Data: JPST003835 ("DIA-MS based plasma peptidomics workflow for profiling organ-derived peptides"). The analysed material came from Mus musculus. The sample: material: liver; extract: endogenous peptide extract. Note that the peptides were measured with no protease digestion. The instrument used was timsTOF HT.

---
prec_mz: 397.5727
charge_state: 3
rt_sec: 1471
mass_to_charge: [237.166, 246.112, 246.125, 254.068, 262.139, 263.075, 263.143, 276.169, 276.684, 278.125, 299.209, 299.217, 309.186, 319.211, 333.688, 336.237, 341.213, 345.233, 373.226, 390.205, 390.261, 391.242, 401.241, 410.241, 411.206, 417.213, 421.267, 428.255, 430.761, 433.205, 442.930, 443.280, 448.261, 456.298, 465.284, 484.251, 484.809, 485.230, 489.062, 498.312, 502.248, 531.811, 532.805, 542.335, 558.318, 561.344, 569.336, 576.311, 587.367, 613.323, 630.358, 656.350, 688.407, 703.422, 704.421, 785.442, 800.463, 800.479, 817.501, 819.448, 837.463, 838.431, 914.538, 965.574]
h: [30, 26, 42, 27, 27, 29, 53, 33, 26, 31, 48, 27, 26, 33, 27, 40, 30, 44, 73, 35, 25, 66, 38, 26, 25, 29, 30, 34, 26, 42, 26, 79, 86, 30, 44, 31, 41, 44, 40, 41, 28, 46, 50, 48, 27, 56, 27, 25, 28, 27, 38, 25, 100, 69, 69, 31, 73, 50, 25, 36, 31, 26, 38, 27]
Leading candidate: KPKFELGKLM (99%)
Molecular formula: C56H95N13O13S
Error: +5.8 ppm
Explained intensity: 30%
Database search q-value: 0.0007
Protein match: Small ribosomal subunit protein eS1 (Rps3a, P97351)
Protein positions: 220-229
Observed mass: 1189.696 Da
Residues whose order the peaks leave open: P2-K3, F4-E5, L9-M10
Ions assigned:
  263.14 y2
  299.21 internal LGK
  336.24 b3-18
  373.23 y3-18
  390.21 internal FEL
  391.24 y3
  428.26 internal ELGK
  448.26 y4
  531.81 y9(2+)
  561.34 y5
  613.32 b5-17
  630.36 b5
  800.46 b7
  819.45 y7-18
  837.46 y7